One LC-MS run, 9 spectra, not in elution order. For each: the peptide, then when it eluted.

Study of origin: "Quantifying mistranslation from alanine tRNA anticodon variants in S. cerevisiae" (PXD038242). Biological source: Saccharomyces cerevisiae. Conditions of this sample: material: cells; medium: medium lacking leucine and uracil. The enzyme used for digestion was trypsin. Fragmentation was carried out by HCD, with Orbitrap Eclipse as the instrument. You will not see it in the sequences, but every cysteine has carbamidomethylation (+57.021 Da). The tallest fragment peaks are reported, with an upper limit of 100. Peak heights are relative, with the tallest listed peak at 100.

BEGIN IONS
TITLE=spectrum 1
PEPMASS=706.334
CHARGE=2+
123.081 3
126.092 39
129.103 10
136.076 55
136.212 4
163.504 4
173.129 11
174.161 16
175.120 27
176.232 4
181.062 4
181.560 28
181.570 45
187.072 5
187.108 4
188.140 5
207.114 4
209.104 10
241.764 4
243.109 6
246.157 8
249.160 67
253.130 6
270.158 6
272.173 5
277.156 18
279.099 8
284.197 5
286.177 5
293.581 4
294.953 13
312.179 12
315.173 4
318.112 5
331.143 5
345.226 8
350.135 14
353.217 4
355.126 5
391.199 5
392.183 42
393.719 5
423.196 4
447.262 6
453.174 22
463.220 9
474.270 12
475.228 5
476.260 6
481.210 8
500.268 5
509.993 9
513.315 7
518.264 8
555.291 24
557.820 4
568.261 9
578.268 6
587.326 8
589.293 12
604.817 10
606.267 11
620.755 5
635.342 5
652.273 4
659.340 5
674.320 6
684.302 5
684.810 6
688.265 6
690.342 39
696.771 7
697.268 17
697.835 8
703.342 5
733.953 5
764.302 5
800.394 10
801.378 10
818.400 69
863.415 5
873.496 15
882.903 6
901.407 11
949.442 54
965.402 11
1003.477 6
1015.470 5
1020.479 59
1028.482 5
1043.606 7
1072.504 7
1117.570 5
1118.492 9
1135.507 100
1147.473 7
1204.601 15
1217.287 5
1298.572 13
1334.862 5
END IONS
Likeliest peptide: LYDAMQTDEVAR
Match confidence: firm
Matched peaks: 175.120: y1, 246.157: y2, 345.226: y3, 474.270: y4, 589.293: y5, 690.342: y6, 818.400: y7, 949.442: y8, 475.228: y8 2+, 1020.479: y9, 1135.507: y10, 568.261: y10 2+, 1298.572: y11, 277.156: b2, 392.183: b3, 463.220: b4, 800.394: y7-H2O, 801.378: y7-NH3, 1118.492: y10-NH3, 249.160: a2, 187.072: int(DA), 279.099: int(YD), 318.112: int(DAM), 331.143: int(AMQ), 350.135: int(YDA), 136.076: Y immonium
Elution time: 36.7 minutes

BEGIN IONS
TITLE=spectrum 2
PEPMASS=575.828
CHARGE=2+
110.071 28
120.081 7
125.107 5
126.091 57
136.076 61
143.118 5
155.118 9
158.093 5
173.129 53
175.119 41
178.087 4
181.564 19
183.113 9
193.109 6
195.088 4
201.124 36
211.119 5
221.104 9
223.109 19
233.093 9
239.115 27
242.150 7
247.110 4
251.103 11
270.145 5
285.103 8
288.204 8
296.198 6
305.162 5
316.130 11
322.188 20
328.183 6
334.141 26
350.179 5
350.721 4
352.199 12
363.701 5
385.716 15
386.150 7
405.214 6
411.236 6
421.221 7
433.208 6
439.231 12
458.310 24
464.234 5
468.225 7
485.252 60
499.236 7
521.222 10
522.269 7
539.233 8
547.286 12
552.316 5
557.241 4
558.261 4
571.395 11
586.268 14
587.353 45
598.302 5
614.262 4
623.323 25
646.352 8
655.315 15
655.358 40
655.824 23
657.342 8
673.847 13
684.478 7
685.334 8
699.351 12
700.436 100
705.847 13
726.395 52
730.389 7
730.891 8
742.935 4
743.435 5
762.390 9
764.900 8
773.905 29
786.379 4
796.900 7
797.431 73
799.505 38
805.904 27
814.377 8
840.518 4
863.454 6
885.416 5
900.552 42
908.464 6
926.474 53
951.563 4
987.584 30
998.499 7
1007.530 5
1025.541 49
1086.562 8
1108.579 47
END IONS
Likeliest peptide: YSTVLEK(ac)LR
Match confidence: firm
Matched peaks: 175.119: y1, 288.204: y2, 458.310: y3, 587.353: y4, 700.436: y5, 350.721: y5 2+, 799.505: y6, 900.552: y7, 987.584: y8, 251.103: b2, 863.454: b7, 158.093: y1-NH3, 233.093: b2-H2O, 334.141: b3-H2O, 433.208: b4-H2O, 223.109: a2, 126.091: K(ac)-NH3 immonium, 136.076: Y immonium, 143.118: K(ac) immonium
Elution time: 55.7 minutes

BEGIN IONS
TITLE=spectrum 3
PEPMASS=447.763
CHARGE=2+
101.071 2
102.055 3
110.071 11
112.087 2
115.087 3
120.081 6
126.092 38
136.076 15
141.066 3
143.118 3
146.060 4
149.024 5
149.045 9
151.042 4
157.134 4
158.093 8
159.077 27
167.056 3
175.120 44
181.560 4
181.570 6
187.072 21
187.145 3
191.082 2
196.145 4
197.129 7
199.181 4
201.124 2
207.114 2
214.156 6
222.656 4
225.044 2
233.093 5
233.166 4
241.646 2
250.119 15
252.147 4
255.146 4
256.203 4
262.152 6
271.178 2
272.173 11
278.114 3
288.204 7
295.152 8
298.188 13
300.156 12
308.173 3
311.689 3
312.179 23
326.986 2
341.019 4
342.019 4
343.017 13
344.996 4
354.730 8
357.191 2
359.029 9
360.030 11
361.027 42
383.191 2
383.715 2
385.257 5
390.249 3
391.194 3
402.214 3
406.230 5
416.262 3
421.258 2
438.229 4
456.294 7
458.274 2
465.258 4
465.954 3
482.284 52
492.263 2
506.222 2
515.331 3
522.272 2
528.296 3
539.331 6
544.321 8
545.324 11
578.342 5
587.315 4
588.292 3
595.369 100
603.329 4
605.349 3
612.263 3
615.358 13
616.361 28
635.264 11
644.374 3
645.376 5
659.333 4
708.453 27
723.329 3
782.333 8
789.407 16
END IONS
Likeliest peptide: DAILK(ac)HR
Match confidence: firm
Matched peaks: 175.120: y1, 312.179: y2, 482.284: y3, 595.369: y4, 298.188: y4 2+, 708.453: y5, 354.730: y5 2+, 390.249: y6 2+, 187.072: b2, 300.156: b3, 158.093: y1-NH3, 295.152: y2-NH3, 465.258: y3-NH3, 578.342: y4-NH3, 159.077: a2, 308.173: int(K(ac)H), 421.258: int(LK(ac)H), 110.071: H immonium, 112.087: R-NH3 immonium, 126.092: K(ac)-NH3 immonium, 143.118: K(ac) immonium
Elution time: 18.2 minutes

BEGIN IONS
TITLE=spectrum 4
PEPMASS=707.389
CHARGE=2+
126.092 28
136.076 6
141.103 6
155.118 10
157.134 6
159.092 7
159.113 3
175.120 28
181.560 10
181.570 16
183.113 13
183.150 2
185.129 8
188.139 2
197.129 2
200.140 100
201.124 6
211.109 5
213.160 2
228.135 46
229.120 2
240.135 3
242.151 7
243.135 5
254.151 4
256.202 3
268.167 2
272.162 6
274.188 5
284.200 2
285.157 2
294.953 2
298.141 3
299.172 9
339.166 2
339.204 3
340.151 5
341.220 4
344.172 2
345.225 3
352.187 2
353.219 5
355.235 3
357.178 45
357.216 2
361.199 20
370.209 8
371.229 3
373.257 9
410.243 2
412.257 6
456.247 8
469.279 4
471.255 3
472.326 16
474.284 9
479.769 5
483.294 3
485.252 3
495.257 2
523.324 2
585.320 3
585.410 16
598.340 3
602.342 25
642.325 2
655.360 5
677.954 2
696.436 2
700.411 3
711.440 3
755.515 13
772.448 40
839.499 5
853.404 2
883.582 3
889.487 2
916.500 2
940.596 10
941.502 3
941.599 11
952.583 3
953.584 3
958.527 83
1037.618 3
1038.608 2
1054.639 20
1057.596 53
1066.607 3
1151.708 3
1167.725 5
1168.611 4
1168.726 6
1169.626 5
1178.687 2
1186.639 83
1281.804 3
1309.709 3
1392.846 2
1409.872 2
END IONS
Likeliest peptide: NIEVWK(ac)QLWR
Match confidence: firm
Matched peaks: 175.120: y1, 361.199: y2, 474.284: y3, 602.342: y4, 772.448: y5, 958.527: y6, 479.769: y6 2+, 1057.596: y7, 1186.639: y8, 228.135: b2, 357.178: b3, 456.247: b4, 642.325: b5, 344.172: y2-NH3, 585.320: y4-NH3, 941.502: y6-NH3, 471.255: y6-NH3 2+, 211.109: b2-NH3, 339.166: b3-H2O, 340.151: b3-NH3, 200.140: a2, 201.124: int(EV-CO), 229.120: int(EV), 242.151: int(QL), 243.135: int(IE), 299.172: int(K(ac)Q), 412.257: int(K(ac)QL), 485.252: int(WK(ac)Q), 598.340: int(WK(ac)QL), 126.092: K(ac)-NH3 immonium, 159.092: W immonium
Elution time: 80.5 minutes

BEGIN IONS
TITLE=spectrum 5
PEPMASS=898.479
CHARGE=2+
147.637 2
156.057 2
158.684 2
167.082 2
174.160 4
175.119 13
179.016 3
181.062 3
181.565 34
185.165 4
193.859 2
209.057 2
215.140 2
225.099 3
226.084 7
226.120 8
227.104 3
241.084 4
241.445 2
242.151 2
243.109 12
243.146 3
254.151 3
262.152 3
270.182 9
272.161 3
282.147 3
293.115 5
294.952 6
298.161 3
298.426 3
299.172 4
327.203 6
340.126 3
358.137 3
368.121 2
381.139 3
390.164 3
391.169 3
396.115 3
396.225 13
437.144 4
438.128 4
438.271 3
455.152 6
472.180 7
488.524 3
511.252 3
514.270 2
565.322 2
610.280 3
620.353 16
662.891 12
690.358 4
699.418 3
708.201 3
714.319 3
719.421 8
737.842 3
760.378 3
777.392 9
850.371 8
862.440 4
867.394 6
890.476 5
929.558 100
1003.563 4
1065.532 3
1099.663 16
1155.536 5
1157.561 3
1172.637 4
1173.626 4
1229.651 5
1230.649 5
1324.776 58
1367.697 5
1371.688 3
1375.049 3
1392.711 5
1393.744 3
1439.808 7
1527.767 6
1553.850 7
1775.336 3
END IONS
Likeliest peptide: NQNDPQK(ac)PIVGQIFR
Match confidence: firm
Matched peaks: 175.119: y1, 620.353: y5, 719.421: y6, 929.558: y8, 1099.663: y9, 1324.776: y11, 662.891: y11 2+, 1439.808: y12, 1553.850: y13, 243.109: b2, 472.180: b4, 867.394: b7, 225.099: b2-H2O, 226.084: b2-NH3, 340.126: b3-NH3, 455.152: b4-NH3, 850.371: b7-NH3, 226.120: int(PQ), 242.151: int(QI), 270.182: int(IVG), 299.172: int(QK(ac)), 358.137: int(QND), 396.225: int(PQK(ac)), 511.252: int(DPQK(ac))
Elution time: 65.8 minutes

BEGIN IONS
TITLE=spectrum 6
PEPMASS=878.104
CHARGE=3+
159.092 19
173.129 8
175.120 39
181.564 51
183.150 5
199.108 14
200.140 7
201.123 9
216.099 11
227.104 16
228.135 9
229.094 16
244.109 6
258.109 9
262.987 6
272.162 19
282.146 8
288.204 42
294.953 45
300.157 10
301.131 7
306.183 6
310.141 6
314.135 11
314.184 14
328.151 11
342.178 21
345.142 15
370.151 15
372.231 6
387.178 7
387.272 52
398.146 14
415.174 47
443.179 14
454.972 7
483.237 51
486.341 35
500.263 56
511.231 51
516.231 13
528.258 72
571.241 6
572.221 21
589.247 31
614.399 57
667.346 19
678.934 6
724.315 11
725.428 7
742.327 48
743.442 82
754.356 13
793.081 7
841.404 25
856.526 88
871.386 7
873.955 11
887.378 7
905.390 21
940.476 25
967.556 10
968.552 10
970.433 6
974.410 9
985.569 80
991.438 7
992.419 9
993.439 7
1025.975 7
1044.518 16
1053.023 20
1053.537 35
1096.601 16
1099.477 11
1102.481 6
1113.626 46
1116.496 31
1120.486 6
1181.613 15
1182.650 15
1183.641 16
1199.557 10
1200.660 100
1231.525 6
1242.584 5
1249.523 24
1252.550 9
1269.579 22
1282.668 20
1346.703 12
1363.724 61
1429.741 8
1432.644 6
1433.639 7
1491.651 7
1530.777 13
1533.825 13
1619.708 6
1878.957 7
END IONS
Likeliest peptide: WGGNIPESEEK(ac)YSQELEQVVLR
Match confidence: firm
Matched peaks: 175.120: y1, 288.204: y2, 387.272: y3, 486.341: y4, 614.399: y5, 743.442: y6, 856.526: y7, 985.569: y8, 1113.626: y9, 1200.660: y10, 1363.724: y11, 1533.825: y12, 1878.957: y15, 1053.023: y17 2+, 244.109: b2, 301.131: b3, 415.174: b4, 528.258: b5, 754.356: b7, 970.433: b9, 1099.477: b10, 1269.579: b11, 1432.644: b12, 725.428: y6-H2O, 967.556: y8-H2O, 968.552: y8-NH3, 1096.601: y9-NH3, 1182.650: y10-H2O, 1183.641: y10-NH3, 1346.703: y11-NH3, 1044.518: y17-NH3 2+, 398.146: b4-NH3, 511.231: b5-NH3, 1252.550: b11-NH3, 387.178: a4, 500.263: a5, 199.108: int(PE-CO), 200.140: int(NI-CO), 216.099: int(SQ), 227.104: int(PE), 228.135: int(NI), 229.094: int(GGN), 258.109: int(QE), 272.162: int(EK(ac)-CO), 282.146: int(EK(ac)-H2O), 300.157: int(EK(ac)), 314.135: int(PES), 342.178: int(GGNI), 345.142: int(SQE), 443.179: int(PESE), 516.231: int(SEEK(ac)), 572.221: int(PESEE), 742.327: int(PESEEK(ac)), 159.092: W immonium, 1433.639: b12 M+1
Elution time: 85.5 minutes

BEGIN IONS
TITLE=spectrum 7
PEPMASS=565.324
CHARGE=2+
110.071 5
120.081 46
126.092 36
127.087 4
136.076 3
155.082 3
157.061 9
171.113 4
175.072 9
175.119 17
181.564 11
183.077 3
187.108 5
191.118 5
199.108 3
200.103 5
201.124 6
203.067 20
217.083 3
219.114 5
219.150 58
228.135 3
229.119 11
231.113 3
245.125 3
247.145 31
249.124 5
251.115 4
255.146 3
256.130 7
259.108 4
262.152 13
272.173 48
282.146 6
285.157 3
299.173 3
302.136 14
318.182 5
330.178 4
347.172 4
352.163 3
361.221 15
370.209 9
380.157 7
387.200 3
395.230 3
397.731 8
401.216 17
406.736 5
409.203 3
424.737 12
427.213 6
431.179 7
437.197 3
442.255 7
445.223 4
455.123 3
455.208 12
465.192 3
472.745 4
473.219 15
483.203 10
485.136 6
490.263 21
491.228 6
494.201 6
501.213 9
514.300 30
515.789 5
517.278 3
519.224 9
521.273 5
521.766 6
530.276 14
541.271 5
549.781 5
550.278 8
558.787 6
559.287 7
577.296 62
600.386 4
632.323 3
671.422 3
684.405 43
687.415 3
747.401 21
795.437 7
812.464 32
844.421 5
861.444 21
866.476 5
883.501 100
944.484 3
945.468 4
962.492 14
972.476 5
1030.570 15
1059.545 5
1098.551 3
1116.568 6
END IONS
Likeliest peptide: VFAQK(ac)IEPR
Match confidence: firm
Matched peaks: 175.119: y1, 272.173: y2, 401.216: y3, 514.300: y4, 684.405: y5, 812.464: y6, 406.736: y6 2+, 883.501: y7, 442.255: y7 2+, 1030.570: y8, 515.789: y8 2+, 247.145: b2, 318.182: b3, 255.146: y2-NH3, 795.437: y6-NH3, 397.731: y6-H2O 2+, 866.476: y7-NH3, 219.150: a2, 191.118: int(FA-CO), 200.103: int(AQ), 219.114: int(FA), 299.173: int(QK(ac)), 347.172: int(FAQ), 370.209: int(AQK(ac)), 517.278: int(FAQK(ac)), 120.081: F immonium, 126.092: K(ac)-NH3 immonium
Elution time: 39.5 minutes

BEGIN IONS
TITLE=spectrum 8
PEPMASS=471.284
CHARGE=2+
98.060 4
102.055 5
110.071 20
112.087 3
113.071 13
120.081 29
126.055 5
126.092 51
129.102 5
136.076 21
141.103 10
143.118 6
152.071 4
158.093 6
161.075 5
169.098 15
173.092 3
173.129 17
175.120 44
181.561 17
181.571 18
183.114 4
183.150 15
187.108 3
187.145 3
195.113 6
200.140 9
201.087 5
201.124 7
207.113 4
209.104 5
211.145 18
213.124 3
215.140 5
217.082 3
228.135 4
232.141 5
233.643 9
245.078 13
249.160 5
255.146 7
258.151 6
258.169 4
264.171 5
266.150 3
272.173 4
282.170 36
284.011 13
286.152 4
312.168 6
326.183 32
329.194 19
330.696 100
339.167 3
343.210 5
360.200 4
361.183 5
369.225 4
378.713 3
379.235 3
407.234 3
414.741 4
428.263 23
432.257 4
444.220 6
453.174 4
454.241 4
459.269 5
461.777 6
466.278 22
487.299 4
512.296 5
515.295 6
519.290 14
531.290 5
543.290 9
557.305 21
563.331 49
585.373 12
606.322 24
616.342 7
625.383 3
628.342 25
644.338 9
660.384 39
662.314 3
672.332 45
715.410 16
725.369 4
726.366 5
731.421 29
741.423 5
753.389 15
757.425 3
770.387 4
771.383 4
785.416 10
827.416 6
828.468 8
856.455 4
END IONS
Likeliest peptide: LPAPPPPPR
Match confidence: firm
Matched peaks: 175.120: y1, 272.173: y2, 369.225: y3, 466.278: y4, 233.643: y4 2+, 563.331: y5, 282.170: y5 2+, 660.384: y6, 330.696: y6 2+, 731.421: y7, 828.468: y8, 414.741: y8 2+, 211.145: b2, 379.235: b4, 158.093: y1-NH3, 255.146: y2-NH3, 264.171: b3-H2O, 183.150: a2, 266.150: int(PAP), 112.087: R-NH3 immonium
Elution time: 31.6 minutes

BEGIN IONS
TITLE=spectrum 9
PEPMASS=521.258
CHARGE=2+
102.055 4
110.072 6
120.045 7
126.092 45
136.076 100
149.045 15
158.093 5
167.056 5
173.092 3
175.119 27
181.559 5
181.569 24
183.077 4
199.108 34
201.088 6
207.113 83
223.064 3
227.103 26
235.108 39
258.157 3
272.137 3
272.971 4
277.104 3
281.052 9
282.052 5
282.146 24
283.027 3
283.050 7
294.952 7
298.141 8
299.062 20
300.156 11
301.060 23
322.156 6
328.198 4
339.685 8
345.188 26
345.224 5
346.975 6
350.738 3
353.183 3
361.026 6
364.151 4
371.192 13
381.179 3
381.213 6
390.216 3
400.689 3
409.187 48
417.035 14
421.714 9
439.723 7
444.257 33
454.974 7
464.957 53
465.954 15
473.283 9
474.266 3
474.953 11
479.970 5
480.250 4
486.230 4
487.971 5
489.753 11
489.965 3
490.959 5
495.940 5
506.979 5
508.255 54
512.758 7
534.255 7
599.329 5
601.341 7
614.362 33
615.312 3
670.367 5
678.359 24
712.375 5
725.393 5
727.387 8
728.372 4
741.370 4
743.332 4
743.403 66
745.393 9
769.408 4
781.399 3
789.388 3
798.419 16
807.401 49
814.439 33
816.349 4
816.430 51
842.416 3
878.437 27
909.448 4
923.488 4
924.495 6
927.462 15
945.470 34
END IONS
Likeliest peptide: YAEK(ac)VSM(ox)R
Match confidence: firm
Matched peaks: 175.119: y1, 322.156: y2, 409.187: y3, 508.255: y4, 678.359: y5, 339.685: y5 2+, 807.401: y6, 878.437: y7, 439.723: y7 2+, 235.108: b2, 364.151: b3, 534.255: b4, 158.093: y1-NH3, 258.157: y2-CH4SO, 345.188: y3-CH4SO, 444.257: y4-CH4SO, 614.362: y5-CH4SO, 743.403: y6-CH4SO, 789.388: y6-H2O, 814.439: y7-CH4SO, 615.312: b5-H2O, 207.113: a2, 353.183: int(AEK(ac)-H2O), 371.192: int(AEK(ac)), 102.055: E immonium, 126.092: K(ac)-NH3 immonium, 136.076: Y immonium
Elution time: 15.3 minutes